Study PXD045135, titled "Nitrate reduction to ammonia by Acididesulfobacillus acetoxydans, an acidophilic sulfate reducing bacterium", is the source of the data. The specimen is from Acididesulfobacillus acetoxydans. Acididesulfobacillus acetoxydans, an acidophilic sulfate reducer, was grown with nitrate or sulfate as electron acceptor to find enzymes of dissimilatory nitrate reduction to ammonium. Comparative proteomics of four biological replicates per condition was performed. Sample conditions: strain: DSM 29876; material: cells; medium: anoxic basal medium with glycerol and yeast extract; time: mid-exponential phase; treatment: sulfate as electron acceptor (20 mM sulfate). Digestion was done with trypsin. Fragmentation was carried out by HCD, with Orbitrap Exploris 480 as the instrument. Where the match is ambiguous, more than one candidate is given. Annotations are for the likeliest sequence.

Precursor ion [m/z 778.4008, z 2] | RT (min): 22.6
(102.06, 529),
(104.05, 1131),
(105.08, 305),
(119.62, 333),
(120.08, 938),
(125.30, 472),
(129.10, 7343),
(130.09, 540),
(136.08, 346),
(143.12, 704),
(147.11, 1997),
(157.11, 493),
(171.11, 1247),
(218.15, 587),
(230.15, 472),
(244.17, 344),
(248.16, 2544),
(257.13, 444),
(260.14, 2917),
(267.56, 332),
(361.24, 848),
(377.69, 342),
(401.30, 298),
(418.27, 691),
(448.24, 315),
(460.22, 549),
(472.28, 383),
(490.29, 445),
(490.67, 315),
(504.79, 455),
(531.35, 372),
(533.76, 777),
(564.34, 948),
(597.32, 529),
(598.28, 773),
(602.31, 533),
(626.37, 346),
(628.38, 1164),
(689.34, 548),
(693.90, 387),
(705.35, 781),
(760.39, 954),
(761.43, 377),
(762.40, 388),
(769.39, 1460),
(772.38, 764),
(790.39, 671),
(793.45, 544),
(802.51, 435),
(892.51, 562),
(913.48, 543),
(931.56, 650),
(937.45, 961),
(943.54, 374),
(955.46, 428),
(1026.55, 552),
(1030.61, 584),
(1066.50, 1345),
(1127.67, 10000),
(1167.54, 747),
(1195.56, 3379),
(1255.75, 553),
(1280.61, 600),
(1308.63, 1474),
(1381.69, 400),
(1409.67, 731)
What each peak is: 147.11 -> y1, 248.16 -> y2, 361.24 -> y3, 490.29 -> y4, 602.31 -> b5, 689.34 -> b6, 790.39 -> b7, 937.45 -> b8, 1066.50 -> b9, 533.76 -> b9 2+, 1195.56 -> b10, 598.28 -> b10 2+, 1308.63 -> b11, 1409.67 -> b12, 705.35 -> b12 2+, 129.10 -> y1-H2O, 130.09 -> y1-NH3, 230.15 -> y2-H2O, 472.28 -> y4-H2O, 1381.69 -> y12-H2O, 772.38 -> b7-H2O, 460.22 -> b8-H2O 2+, 769.39 -> prec-H2O 2+, 102.06 -> immonium E, 104.05 -> immonium M, 120.08 -> immonium F
Sequence: RQMSVSTFEEITK
Confidence: confident, 99%
Modified residues: none
Elemental formula: C66H110N18O23S
Precursor mass error: +10.2 ppm
Share of listed intensity explained: 49%
Bonds covered: 8 of 12
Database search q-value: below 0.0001
Species: Acididesulfobacillus acetoxydans
Stretches of unproven order: R1-V5
Likely interfering peptide: AVMKPVEGTILTVAK, charge 2, m/z 778.96; its peaks: 171.11 -> b2, 218.15 -> y2, 418.27 -> y4, 626.37 -> b6, 802.51 -> y8, 931.56 -> y9, 1127.67 -> y11